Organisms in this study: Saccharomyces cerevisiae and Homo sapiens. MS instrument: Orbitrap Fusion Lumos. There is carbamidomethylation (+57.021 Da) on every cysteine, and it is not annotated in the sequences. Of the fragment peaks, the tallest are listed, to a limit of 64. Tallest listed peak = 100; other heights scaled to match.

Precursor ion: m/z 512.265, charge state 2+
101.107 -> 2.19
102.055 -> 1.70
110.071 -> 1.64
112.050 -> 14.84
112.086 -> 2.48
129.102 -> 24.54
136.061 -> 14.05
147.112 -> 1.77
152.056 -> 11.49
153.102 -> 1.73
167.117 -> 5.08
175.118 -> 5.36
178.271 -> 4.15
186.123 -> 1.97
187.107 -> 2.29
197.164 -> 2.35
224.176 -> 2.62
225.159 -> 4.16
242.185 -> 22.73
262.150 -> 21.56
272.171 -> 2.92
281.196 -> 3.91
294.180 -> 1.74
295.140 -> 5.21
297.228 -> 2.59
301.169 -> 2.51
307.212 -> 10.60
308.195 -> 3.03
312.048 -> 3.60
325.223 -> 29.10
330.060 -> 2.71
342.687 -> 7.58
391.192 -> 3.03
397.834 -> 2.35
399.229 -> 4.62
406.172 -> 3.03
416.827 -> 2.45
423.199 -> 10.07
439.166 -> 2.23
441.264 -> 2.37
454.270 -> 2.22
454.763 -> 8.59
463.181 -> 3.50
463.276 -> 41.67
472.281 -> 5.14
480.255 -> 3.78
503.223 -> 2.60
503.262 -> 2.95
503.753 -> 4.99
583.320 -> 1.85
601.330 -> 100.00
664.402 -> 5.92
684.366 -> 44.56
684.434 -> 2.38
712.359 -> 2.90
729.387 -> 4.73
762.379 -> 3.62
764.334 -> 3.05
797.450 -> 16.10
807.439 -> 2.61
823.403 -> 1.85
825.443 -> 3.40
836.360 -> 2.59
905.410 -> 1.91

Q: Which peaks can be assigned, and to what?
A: y1 +R = 175.118, y2 +S = 262.150, y3 +E = 391.192, y5 +PI = 601.330, y5²⁺ = 301.169, b2 +KL = 242.185, b3 +T(+79.97) = 423.199, b6 +PIE = 762.379, y5-H2O = 583.320, y6-H3PO4 = 684.366, y6-H2O = 764.334, y6-H3PO4²⁺ = 342.687, y7-H3PO4 = 797.450, y7-H3PO4²⁺ = 399.229, b2-H2O = 224.176, b2-NH3 = 225.159, b3-H3PO4 = 325.223, b3-NH3 = 406.172, b4-NH3 = 503.223, b6-H3PO4 = 664.402, a1 = 101.107, parent-H3PO4²⁺ = 463.276, parent-H2O²⁺ = 503.262, parent-NH3²⁺ = 503.753, imm. E = 102.055, imm. R-NH3 = 112.086

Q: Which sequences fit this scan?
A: KLT(+79.97)PIESR
Posterior probability: 99%

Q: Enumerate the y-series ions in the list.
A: y1, y2, y3 and y5.

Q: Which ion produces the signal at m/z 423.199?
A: m/z: 423.199 | Ion: b3 | Description: the first 3 residues (KLT), charge 1+

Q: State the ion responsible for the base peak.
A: Assignment for m/z 601.330: y5, i.e. the last 5 residues (PIESR), charge 1+.

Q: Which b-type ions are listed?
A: b2, b3 and b6.